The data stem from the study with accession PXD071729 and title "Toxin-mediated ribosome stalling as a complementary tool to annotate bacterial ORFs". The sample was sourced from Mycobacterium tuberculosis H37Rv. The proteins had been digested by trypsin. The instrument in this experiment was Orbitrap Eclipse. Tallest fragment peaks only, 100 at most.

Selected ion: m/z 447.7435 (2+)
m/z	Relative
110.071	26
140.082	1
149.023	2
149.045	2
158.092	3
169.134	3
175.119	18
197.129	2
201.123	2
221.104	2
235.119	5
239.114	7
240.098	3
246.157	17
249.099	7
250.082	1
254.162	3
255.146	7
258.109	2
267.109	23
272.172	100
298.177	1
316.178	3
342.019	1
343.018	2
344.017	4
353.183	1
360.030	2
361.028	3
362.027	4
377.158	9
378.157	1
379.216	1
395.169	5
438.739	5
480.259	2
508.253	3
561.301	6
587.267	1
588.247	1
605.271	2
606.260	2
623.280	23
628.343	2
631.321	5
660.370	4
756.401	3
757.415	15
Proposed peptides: {"HPVTVDAR": "99%"}
Modifications: none
Mass error: +0.6 ppm
Backbone bonds with an ion: 5 of 7
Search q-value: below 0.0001
Order not fixed by the main ion series: T4-D6
Explained peaks:
mz,ion
110.071,imm(H)
158.092,y1-17
175.119,y1
235.119,b2
246.157,y2
298.177,int(PVT)
316.178,b3-18
379.216,y7^2+
438.739,prec-18^2+
561.301,y5
631.321,b6-18
660.370,y6
757.415,y7
Apparently also in the isolation window: HEQIDPR, 2+, precursor 447.73. Ions: b2 267.109, y2 272.172, b3 395.169, b4 508.253, b5 623.280, y5 628.343